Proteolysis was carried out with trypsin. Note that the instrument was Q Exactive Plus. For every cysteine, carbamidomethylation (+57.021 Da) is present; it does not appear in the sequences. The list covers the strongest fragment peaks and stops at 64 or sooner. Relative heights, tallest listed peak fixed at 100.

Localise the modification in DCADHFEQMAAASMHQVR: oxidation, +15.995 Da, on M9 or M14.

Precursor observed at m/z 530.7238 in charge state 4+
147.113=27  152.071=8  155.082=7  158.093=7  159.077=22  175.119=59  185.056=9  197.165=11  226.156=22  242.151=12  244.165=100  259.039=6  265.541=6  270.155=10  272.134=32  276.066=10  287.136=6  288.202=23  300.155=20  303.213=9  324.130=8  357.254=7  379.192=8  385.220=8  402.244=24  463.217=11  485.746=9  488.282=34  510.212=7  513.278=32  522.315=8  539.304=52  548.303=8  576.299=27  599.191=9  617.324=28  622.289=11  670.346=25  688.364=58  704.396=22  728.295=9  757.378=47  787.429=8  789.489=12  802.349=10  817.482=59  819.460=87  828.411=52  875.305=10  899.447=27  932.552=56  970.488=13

The evidence from y6 at 757.378, y7 at 828.411 and y8 at 899.447 fits M9 and not M14. The modified residue is M9: DCADHFEQM(ox)AAASMHQVR.

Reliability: 99%
Fragment matches: 175.119 (y1); 402.244 (y3); 539.304 (y4); 270.155 (y4^2+); 670.346 (y5); 757.378 (y6); 379.192 (y6^2+); 828.411 (y7); 899.447 (y8); 970.488 (y9); 485.746 (y9^2+); 276.066 (b2); 599.191 (b5); 875.305 (b7); 158.093 (y1-NH3); 385.220 (y3-NH3); 324.130 (int. ADH)